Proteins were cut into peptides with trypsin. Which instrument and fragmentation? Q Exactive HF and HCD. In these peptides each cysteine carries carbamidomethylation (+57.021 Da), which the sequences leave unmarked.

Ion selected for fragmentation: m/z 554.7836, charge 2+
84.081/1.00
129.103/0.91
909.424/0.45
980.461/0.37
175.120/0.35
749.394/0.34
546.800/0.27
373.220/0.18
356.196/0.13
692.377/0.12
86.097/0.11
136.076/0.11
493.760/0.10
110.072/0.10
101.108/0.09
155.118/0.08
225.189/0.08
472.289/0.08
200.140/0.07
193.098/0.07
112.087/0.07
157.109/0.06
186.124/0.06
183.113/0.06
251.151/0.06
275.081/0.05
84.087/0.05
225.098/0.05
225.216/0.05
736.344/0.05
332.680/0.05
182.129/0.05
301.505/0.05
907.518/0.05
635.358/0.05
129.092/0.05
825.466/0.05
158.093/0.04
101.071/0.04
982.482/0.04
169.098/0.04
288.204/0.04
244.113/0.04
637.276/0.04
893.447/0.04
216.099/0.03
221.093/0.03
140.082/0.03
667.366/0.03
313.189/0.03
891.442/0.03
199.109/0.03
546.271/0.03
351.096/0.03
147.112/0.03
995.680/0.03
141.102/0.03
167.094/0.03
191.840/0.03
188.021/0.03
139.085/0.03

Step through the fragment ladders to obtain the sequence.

Precursor record: m/z 554.7836 | charge 2+ | neutral mass 1107.553 Da.

y fragments, read from the C-terminus, starting with one water and one proton (19.018):
y1 175.120: +156.102 = R
y3 373.220: +198.100 = a gap that may be P + T (this step gives no order)
y4 472.289: +99.069 = V
y5 635.358: +163.069 = Y
y6 692.377: +57.019 = G
y7 749.394: +57.017 = G
y8 909.424: +160.030 = C(+57.02)
y9 980.461: +71.037 = A
Remainder from the last y ion to MH+: 128.10 = K

From the N-terminus, the b series, with one proton (1.007) as its origin:
b2 200.140: +199.133 = a gap that may be A + K (this step gives no order)
b 637.276: +437.136 = a gap of unknown composition
b 736.344: +99.068 = V
From the last b ion to the whole peptide (MH+, less water): 354.21 = a gap of unknown composition

That gives KACGGYV[gap 198.100]R; these steps do not settle the rest.

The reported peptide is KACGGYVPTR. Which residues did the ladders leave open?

The gap of 198.100 is PT, calculated 198.100.
The whole peptide comes to 1107.550 Da, against 1107.553 measured.

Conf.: almost certain
Peaks accounted for: 84.081 is imm K-17, 909.424 is y8, 980.461 is y9, 175.120 is y1, 749.394 is y7, 373.220 is y3, 356.196 is y3-17, 692.377 is y6, 136.076 is imm Y, 101.108 is a1, 472.289 is y4, 200.140 is b2, 112.087 is imm R-17, 157.109 is y1-18, 183.113 is b2-17, 275.081 is CGG internal, 736.344 is b7, 182.129 is b2-18, 635.358 is y5, 158.093 is y1-17, 637.276 is b6, 546.271 is precursor-17^2